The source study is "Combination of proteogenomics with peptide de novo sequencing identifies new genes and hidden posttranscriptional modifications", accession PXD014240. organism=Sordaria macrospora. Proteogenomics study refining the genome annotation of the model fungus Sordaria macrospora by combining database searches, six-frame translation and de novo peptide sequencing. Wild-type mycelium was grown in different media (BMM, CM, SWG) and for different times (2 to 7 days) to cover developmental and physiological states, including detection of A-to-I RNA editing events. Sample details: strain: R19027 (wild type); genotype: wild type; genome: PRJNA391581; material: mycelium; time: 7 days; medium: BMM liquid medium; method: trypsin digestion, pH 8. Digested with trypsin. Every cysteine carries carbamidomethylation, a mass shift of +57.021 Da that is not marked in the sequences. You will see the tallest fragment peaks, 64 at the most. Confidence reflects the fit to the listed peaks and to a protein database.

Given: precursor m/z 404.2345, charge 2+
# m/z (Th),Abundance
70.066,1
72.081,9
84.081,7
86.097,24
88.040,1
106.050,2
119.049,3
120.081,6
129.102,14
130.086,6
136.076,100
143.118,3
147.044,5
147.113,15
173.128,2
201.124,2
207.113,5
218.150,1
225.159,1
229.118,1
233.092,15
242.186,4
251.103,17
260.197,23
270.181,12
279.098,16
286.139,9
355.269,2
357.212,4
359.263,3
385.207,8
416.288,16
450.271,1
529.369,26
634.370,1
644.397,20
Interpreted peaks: {"136.08": "imm Y", "86.10": "imm L/I", "260.20": "y2", "251.10": "internal DY-CO", "279.10": "internal DY", "147.11": "y1", "129.10": "y1-H2O", "72.08": "imm V", "286.14": "b3", "84.08": "imm K-NH3", "130.09": "y1-NH3", "242.19": "y2-H2O", "143.12": "a2", "359.26": "y3", "201.12": "internal ID-CO", "229.12": "internal ID", "88.04": "imm D"}
Sequences that fit:
  GIDYVIK: very likely
Elemental formula: C38H62N8O11
Calculated mass: 806.4538 Da
Precursor error: +0.8 ppm
Share of listed intensity explained: 66%
Protein match: NACHT domain-containing protein (SMACR_09911, A0A8S9A1C9)
Residues: 253-259
Species: Sordaria macrospora
Order not fixed by the main ion series: G1-D3